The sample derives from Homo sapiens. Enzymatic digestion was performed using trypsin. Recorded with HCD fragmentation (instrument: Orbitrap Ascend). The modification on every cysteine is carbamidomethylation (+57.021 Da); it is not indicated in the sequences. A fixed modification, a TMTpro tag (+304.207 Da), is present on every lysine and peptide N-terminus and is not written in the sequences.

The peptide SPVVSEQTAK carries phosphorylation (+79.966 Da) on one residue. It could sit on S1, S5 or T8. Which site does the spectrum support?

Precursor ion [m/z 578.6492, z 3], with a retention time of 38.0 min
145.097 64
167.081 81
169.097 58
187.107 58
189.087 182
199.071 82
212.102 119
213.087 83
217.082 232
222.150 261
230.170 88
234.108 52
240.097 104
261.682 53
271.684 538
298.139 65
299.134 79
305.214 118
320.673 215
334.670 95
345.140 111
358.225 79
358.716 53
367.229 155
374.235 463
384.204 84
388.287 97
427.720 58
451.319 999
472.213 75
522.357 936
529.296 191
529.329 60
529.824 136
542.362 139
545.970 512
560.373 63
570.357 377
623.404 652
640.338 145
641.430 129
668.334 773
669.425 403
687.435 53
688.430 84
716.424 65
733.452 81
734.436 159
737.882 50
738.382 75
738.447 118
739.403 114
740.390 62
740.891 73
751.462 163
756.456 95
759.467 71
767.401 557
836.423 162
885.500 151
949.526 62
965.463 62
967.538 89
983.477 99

Site = S1; peptide = S[Phospho]PVVSEQTAK. On the basis of b3+ at 668.334, b4+ at 767.401 and y6+ at 967.538, the site that fits is S1, not S5. Placement on S1 fits y3+ at 623.404, b3+ at 668.334 and b4+ at 767.401; placement on T8 does not.

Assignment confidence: 99%
Ions assigned:
451.319,y1+ +K
522.357,y2+ +A
261.682,y2++
623.404,y3+ +T
751.462,y4+ +Q
967.538,y6+ +SE
472.213,b1+ +S[Phospho]
668.334,b3+ +PV
767.401,b4+ +V
983.477,b6+ +SE
733.452,y4-H2O+
734.436,y4-NH3+
367.229,y4-H2O++
949.526,y6-H2O+
570.357,b3-H3PO4+
669.425,b4-H3PO4+
756.456,b5-H3PO4+
836.423,b5-H2O+
885.500,b6-H3PO4+
965.463,b6-H2O+
640.338,a3+
739.403,a4+
169.097,internal-VS-H2O
187.107,internal-VS
189.087,internal-SE-CO
199.071,internal-SE-H2O
217.082,internal-SE
345.140,internal-SEQ
305.214,tag ion